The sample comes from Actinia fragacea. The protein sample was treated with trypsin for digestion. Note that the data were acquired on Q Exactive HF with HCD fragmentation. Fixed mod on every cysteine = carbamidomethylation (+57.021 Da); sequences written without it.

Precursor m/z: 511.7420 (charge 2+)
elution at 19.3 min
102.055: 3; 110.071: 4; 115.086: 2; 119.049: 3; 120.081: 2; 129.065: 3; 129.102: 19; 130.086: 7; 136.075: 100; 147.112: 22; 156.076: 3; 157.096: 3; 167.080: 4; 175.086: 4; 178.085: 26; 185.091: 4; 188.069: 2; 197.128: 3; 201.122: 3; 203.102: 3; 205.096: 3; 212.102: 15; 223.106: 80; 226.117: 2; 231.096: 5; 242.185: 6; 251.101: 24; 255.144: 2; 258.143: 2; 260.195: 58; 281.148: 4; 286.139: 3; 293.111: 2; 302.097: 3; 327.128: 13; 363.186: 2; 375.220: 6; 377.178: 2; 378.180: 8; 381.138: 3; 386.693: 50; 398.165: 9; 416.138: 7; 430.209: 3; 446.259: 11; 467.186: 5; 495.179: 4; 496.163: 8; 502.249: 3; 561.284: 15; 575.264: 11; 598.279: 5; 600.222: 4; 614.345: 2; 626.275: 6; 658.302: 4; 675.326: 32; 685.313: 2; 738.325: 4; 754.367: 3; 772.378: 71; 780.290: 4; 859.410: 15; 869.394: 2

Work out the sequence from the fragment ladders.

With m/z 511.7420 and charge 2+, the precursor has a neutral mass of 1021.469 Da.

Reading from the C-terminal end, the y series starts at water plus a proton (19.018):
y1 147.112: +128.094 = K
y2 260.195: +113.083 = L/I
y3 375.220: +115.025 = D
y4 446.259: +71.039 = A
y5 561.284: +115.025 = D
y6 675.326: +114.042 = N
y7 772.378: +97.052 = P
y8 859.410: +87.032 = S
Step from the final y ion to the whole peptide (MH+): 163.07 = Y

Peptide match YSPNDADLK; calc. mass 1021.472 Da. Caveat: nothing in these steps tells L from I.

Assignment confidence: confident
Identified fragments: 147.112 y1 +K | 260.195 y2 +L | 375.220 y3 +D | 446.259 y4 +A | 561.284 y5 +D | 281.148 y5 2+ | 675.326 y6 +N | 772.378 y7 +P | 386.693 y7 2+ | 859.410 y8 +S | 430.209 y8 2+ | 251.101 b2 +YS | 129.102 y1-H2O | 130.086 y1-NH3 | 242.185 y2-H2O | 658.302 y6-NH3 | 754.367 y7-H2O | 378.180 y7-NH3 2+ | 223.106 a2 | 157.096 int SP-CO | 167.080 int SP-H2O | 185.091 int SP | 212.102 int PN | 302.097 int DAD | 327.128 int PND | 398.165 int PNDA | 416.138 int NDAD | 626.275 int PNDADL | 136.075 immonium Y